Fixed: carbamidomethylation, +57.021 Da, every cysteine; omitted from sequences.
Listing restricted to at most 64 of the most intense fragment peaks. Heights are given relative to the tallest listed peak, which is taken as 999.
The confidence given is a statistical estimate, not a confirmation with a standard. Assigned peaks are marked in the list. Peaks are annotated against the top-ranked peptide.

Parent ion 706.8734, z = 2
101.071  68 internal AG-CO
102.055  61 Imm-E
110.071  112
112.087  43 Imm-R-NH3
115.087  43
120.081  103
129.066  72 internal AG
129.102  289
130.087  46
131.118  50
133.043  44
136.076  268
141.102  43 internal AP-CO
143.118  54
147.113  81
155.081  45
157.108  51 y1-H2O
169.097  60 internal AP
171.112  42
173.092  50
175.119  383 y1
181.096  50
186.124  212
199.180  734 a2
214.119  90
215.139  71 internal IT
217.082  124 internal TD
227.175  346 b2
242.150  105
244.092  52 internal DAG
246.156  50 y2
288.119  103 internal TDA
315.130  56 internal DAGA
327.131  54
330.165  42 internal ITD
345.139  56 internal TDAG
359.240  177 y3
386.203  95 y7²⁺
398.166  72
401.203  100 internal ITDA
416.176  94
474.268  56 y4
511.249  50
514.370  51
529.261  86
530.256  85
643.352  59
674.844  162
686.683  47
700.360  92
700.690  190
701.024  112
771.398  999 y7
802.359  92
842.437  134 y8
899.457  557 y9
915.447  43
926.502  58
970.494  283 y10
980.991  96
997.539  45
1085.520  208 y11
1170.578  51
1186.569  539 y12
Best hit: IITDAGAPAEDLAR
Conf.: secure
Molecular formula: C60H101N17O22
Error: +1.1 ppm
Explained intensity: 63%
Cleavages seen: 10 of 13
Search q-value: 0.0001
Stretches of unproven order: P8-E10

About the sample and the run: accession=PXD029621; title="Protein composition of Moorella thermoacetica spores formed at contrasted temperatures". Source species: Moorella thermoacetica ATCC 39073. Spores lysed by bead beating, proteins given a short SDS-PAGE migration and in-gel trypsin digestion; nanoLC C18 75-min gradient on a Q Exactive Plus, data-dependent HCD, label-free spectral counting. The sample: strain: ATCC 39073; material: spores; treatment: sporulation at 55 °C; medium: meat liver agar; extract: total spore protein extract. Protein digestion was performed with trypsin. Precursors were fragmented using HCD; instrument: Exactive Plus.